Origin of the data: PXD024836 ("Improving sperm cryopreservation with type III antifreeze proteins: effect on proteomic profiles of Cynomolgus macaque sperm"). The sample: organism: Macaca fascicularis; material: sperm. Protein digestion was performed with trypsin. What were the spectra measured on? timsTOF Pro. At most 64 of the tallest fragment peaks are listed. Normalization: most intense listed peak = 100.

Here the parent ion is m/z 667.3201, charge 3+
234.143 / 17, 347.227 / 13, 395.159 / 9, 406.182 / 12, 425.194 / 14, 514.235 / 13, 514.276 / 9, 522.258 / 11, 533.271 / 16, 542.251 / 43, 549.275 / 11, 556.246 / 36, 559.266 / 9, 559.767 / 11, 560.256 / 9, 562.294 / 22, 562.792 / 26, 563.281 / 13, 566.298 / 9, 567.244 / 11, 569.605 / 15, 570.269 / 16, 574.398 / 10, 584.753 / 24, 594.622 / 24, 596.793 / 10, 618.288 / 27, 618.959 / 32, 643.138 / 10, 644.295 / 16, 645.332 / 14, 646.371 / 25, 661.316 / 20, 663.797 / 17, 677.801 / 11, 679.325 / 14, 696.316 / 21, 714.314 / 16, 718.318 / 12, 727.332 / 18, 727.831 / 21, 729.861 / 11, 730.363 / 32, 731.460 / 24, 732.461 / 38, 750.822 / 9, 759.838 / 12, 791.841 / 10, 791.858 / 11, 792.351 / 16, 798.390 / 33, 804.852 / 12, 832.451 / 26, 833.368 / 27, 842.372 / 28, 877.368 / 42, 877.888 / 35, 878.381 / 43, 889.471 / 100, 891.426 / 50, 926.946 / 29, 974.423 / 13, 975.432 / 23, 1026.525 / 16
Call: FAGEHTAYPHGWVETAVK - confident, 99%
PTMs: none; Elemental formula: C93H130N24O26; Calculated monoisotopic mass: 1998.9588 Da; Precursor mass error: -10.2 ppm; Bonds covered: 14 of 17; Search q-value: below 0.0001; Neutral mass: 1998.938 Da; Cleavage: one end was not made by the enzyme
What each peak is: 889.471 = y8, 891.426 = y16 2+, 877.368 = b8, 556.246 = b10 2+, 877.888 = b16 2+, 798.390 = y14 2+, 926.946 = y17 2+, 842.372 = b15 2+, 833.368 = b15-H2O 2+, 562.792 = y10 2+ isotope, 832.451 = y7, 646.371 = y6, 584.753 = b11 2+, 594.622 = y16 3+, 562.294 = y10 2+, 696.316 = b7-H2O, 727.831 = b13 2+ isotope, 661.316 = prec-H2O 3+, 727.332 = b13 2+, 714.314 = b7, 1026.525 = y9, 974.423 = b9, 718.318 = b13-H2O 2+, 729.861 = y13 2+, 677.801 = b12 2+, 791.858 = b14 2+